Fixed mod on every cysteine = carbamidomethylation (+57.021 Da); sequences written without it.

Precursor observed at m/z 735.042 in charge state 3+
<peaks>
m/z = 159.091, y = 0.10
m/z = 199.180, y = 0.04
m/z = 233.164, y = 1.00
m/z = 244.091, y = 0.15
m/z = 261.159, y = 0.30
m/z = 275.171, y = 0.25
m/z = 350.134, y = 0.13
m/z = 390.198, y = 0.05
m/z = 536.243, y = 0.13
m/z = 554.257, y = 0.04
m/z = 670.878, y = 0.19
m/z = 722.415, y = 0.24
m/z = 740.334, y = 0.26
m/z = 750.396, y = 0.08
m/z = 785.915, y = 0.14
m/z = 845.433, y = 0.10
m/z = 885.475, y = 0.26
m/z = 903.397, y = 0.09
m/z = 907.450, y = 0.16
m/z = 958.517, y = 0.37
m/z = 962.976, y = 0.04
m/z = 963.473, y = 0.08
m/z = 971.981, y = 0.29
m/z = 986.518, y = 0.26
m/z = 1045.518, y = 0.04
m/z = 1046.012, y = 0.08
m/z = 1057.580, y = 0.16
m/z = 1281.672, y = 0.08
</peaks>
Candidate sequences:
  LFENEAAFSHVLELNVDGAK | 0.75
  LFENEAAFSHVIELNVDGAK | 0.25
Leucine and isoleucine cannot be told apart here.
Observed mass: 2202.104 Da
Annotation for the first candidate: a2 233.164, internal EN 244.091, b2 261.159, y3 275.171, b3 390.198, y14 2+ 750.396, y15 2+ 785.915, y8 845.433, b16 2+ 907.450, y9 958.517, y18-H2O 2+ 962.976, y18-NH3 2+ 963.473, y18 2+ 971.981, y19 2+ 1045.518, y19 2+ isotope 1046.012, y10 1057.580, y12 1281.672

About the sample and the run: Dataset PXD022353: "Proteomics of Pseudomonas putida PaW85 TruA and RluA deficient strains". The sample under study is from Pseudomonas putida KT2440. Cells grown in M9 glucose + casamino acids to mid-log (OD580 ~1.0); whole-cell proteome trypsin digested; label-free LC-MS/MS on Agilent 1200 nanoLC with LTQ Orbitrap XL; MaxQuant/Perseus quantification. Conditions of this sample: strain: PaW85 (KT2440 isogenic); material: whole cells; genotype: rluA deletion; medium: M9 glucose + casamino acids; time: mid-log phase. Proteolytic enzyme: trypsin. The instrument was LTQ Orbitrap XL.